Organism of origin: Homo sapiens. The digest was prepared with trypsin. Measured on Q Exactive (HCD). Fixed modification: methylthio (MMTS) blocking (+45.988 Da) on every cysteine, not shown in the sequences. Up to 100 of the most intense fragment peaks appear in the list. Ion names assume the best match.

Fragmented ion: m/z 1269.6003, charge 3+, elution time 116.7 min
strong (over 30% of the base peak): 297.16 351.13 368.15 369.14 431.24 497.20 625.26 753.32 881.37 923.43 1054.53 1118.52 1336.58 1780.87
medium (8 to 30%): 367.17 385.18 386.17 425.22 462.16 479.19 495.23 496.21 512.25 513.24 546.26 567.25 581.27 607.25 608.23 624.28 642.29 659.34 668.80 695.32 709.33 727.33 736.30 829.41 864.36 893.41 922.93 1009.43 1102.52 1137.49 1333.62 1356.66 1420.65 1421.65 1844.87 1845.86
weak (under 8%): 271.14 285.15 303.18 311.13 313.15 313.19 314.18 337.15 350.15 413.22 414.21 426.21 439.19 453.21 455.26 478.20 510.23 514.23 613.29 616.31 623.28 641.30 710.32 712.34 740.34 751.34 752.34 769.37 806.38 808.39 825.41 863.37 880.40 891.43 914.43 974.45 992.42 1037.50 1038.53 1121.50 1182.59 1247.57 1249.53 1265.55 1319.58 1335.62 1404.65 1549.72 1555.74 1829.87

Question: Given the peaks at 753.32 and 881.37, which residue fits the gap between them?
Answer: It works out to 128.05, which fits glutamine (Q) (residue mass 128.06).

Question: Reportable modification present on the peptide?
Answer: Yes. Mods: cyclisation to pyroglutamate on the N-terminus and oxidation on M30.

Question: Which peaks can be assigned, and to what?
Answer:
y2 +QR: 303.18
y3 +Q: 431.24
y4 +D: 546.26
y5 +L: 659.34
y6 +M[+15.9949]: 806.38
y7 +S: 893.41
y9 +PQ: 1118.52
y11 +SQ: 1333.62
y12 +S: 1420.65
y16: 1844.87
y16²⁺: 922.93
b3 +[-17.0265]-QEQ: 369.14
b4 +Q: 497.20
b5 +Q: 625.26
b6 +Q: 753.32
b7 +Q: 881.37
b8 +Q: 1009.43
b9 +Q: 1137.49
b10 +Q: 1265.55
b11 +A: 1336.58
y3-NH3: 414.21
y7-CH4SO: 829.41
y9-CH4SO: 1054.53
y14-CH4SO: 1555.74
b3-H2O: 351.13
b4-H2O: 479.19
b5-H2O: 607.25
b5-NH3: 608.23
b6-NH3: 736.30
b7-H2O: 863.37
b7-NH3: 864.36
b8-NH3: 992.42
b11-NH3: 1319.58
internal QAA: 271.14
internal AAAA: 285.15
internal PQA: 297.16
internal SQP: 313.15
internal AAAV: 313.19
internal EQQ-H2O: 368.15
internal QQQ: 385.18
internal EQQ: 386.17
internal PQAQ: 425.22
internal PQAQS: 512.25
internal QQQQ: 513.24
internal EQQQ: 514.23
y12 iso1: 1421.65
y16 iso1: 1845.86

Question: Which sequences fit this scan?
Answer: [-17.0265]-QEQQQQQQQQAAAVAAAATPQAQSSQPQSM[+15.9949]LDQQR, probability 99%